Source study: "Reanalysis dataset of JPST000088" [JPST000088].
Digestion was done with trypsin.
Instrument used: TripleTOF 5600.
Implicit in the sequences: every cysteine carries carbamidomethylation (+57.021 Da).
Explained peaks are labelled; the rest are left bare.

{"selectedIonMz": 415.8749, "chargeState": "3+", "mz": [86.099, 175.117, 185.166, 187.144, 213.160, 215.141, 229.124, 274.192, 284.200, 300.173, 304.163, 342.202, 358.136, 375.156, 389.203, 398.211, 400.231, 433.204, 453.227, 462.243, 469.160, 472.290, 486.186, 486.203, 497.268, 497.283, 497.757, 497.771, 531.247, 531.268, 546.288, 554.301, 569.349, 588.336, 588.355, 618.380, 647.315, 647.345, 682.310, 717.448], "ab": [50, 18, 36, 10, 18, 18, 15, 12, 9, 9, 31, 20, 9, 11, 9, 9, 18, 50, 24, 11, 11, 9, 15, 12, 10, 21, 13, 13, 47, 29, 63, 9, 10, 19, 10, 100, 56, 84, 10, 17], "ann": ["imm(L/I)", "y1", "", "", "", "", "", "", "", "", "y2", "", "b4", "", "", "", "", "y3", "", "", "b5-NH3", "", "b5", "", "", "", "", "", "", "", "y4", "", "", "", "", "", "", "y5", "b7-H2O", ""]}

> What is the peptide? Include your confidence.
* ADGNQLTLEER - 99%

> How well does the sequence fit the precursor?
We calculate m/z 415.8738, so the error is +2.5 ppm.

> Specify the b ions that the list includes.
b4 and b5.